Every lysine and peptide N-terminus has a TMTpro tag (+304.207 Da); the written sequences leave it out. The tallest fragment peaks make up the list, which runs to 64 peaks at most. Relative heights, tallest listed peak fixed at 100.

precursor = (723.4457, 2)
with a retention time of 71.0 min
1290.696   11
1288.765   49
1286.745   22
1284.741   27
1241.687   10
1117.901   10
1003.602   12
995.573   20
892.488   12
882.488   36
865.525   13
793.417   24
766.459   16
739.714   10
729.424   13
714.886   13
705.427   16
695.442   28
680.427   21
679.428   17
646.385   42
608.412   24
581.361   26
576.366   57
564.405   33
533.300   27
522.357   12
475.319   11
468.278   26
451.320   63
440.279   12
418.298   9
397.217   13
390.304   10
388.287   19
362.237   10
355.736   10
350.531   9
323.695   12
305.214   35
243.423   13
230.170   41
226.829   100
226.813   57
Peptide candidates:
1) YLVSDLK | fairly confident, 95%
Molecular formula: C55[13C]14H114N10[15N]4O18
Calculated monoisotopic mass: 1444.8787 Da
Mass error: -1.3 ppm
Bonds covered: 6 of 6
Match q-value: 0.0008
Organism: Bdellovibrio bacteriovorus
Precursor neutral mass: 1444.877 Da
Order taken from the database: none
Matched peaks:
  451.32 y1
  882.49 b5
  305.21 intact tag
  564.41 y2
  581.36 b2
  468.28 b1
  680.43 b3
  995.57 b6
  679.43 y3
  766.46 y4
  865.53 y5
  440.28 a1

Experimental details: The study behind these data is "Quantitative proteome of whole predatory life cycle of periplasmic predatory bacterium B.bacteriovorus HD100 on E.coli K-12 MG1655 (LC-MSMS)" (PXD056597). The origin of the sample is Bdellovibrio bacteriovorus HD100. Experimental condition: strain: HD100 and K-12 MG1655; material: cell pellet; genotype: wild type; medium: Ca/HEPES buffer. The protease used was trypsin. Which instrument? Orbitrap Fusion Lumos.